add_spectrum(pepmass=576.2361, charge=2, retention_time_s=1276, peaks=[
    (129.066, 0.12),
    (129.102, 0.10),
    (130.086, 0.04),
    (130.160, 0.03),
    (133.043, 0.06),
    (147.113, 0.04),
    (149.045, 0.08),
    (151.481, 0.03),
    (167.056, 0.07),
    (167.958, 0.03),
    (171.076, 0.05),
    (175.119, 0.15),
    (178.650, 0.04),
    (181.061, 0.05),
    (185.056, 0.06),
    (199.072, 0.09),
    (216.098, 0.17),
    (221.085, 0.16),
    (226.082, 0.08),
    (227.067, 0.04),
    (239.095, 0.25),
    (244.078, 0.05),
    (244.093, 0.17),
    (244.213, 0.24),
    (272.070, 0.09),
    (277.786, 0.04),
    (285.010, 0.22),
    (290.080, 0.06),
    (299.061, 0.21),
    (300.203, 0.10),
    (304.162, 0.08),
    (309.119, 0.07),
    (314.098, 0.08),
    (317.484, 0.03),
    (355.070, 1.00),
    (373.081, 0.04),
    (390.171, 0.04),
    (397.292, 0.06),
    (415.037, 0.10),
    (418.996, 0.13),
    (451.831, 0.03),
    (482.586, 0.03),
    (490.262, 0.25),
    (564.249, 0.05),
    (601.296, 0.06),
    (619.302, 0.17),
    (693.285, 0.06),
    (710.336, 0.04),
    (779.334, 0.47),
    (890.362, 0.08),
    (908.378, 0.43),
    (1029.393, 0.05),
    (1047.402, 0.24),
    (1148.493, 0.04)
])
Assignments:
| m/z | ion |
|---|---|
| 779.334 | y6 |
| 908.378 | y7 |
| 490.262 | y4 |
| 216.098 | a2 |
| 244.093 | b2 |
| 619.302 | y5 |
| 175.119 | y1 |
| 304.162 | y2 |
| 226.082 | b2-H2O |
| 890.362 | y7-H2O |
| 601.296 | y5-H2O |
| 133.043 | imm. C(cam) |
| 390.171 | y6++ |
| 227.067 | b2-NH3 |
Best hit: NEEC[+57.0215]ESVER
Estimated confidence: firm
Modified residues: carbamidomethylation on C4
Calculated mass: 1150.4561 Da
Explained intensity: 35%
Source protein: C2 domain containing protein (EHI_148380, C4LT08)
Organism: Entamoeba histolytica
Precursor neutral mass: 1150.458 Da

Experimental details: In terms of species, the sample is from Entamoeba histolytica HM-1:IMSS. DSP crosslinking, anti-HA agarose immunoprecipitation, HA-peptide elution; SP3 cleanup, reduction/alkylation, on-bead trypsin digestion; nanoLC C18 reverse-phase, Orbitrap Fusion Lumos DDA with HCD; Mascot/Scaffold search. Sample details: strain: HM-1:IMSS; material: trophozoites; genotype: empty vector (pEhEx-HA mock); treatment: DSP crosslinking; medium: BIS medium; extract: anti-HA co-immunoprecipitation eluate. Proteolytic enzyme: trypsin. MS used: Orbitrap Fusion Lumos.